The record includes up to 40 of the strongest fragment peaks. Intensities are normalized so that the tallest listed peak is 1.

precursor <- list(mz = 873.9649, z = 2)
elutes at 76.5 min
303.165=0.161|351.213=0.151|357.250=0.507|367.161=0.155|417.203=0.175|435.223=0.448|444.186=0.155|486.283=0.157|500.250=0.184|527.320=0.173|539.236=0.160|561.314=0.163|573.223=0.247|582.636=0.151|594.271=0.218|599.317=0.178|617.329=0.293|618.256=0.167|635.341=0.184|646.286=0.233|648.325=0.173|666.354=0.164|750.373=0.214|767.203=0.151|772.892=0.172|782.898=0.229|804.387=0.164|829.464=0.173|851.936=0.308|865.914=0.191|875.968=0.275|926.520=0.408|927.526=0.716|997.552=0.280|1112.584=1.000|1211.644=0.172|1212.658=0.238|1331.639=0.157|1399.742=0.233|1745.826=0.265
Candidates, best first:
1. ALYSTVDAPETLEPLK - 99%
PTMs: none | Elemental formula: C79H127N17O27 | Theoretical neutral mass: 1745.9087 Da | Precursor mass error: +3.7 ppm | Intensity explained: 43% | Bonds covered: 9 of 15 | Observed mass: 1745.915 Da
Fragment assignments:
357.250 y(3)
486.283 y(4)
829.464 y(7)
926.520 y(8)
997.552 y(9)
1112.584 y(10)
1211.644 y(11)
1399.742 y(13)
435.223 b(4)
635.341 b(6)
750.373 b(7)
772.892 y(14)-H2O^2
617.329 b(6)-H2O

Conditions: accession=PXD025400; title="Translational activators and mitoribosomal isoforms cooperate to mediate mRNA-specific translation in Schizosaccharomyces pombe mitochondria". The sample was prepared from Schizosaccharomyces pombe 927. Experimental condition: material: mitochondria; extract: anti-cMyc immunoprecipitate. Digestion enzyme: trypsin. MS/MS acquired on timsTOF Pro.